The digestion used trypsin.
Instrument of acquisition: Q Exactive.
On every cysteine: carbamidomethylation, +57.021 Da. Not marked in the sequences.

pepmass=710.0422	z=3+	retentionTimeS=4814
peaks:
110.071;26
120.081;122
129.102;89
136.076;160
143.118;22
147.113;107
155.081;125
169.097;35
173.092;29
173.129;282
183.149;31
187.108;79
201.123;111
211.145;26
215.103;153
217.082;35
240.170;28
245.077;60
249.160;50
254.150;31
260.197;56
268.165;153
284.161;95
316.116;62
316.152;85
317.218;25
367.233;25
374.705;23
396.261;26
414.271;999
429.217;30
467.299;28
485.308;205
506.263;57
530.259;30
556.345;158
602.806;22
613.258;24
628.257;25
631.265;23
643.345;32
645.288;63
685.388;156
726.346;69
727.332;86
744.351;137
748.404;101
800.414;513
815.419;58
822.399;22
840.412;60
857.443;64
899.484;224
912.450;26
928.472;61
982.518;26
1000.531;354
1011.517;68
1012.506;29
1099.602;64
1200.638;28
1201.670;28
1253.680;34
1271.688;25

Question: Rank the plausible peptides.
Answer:
1) VDTNSNLLATVTVDEAAPGLK (99%)

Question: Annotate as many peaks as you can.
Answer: {"y1-H2O": 129.102, "y1": 147.113, "PG internal": 155.081, "AP internal": 169.097, "AT internal": 173.092, "TV-CO internal": 173.129, "a2": 187.108, "TV internal": 201.123, "b2": 215.103, "DT internal": 217.082, "DE internal": 245.077, "y2": 260.197, "PGL internal": 268.165, "DEA internal": 316.116, "b3": 316.152, "y3": 317.218, "y4-H2O": 396.261, "y4": 414.271, "y5": 485.308, "y6": 556.345, "b6-H2O": 613.258, "b6": 631.265, "y7": 685.388, "b7-H2O": 726.346, "b7-NH3": 727.332, "b7": 744.351, "y8": 800.414, "b8-NH3": 840.412, "b8": 857.443, "y9": 899.484, "b9": 928.472, "y10-H2O": 982.518, "y10": 1000.531, "b10-H2O": 1011.517, "y11": 1099.602, "y12": 1200.638, "y13-H2O": 1253.680, "y13": 1271.688}

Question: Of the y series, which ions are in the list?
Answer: y1, y2, y3, y4, y5, y6, y7, y8, y9, y10, y11, y12 and y13.